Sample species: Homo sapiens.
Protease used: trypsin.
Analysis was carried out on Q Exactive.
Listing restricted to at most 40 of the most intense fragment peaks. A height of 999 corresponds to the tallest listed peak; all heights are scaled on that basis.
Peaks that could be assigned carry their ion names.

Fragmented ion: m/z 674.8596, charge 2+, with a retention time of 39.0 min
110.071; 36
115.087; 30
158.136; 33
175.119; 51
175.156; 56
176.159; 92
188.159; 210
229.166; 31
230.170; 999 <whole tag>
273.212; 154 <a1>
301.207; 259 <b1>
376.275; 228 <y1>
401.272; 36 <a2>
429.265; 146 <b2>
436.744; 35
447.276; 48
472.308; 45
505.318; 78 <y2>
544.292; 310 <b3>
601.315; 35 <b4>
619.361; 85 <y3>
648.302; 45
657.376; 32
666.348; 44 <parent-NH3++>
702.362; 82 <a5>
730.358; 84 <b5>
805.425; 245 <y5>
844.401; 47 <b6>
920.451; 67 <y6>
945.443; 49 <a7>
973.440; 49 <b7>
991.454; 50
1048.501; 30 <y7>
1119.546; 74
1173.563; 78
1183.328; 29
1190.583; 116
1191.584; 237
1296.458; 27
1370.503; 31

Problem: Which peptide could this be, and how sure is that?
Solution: [+229.1629]-AQDGENEK[+229.1629]
Confidence: 99%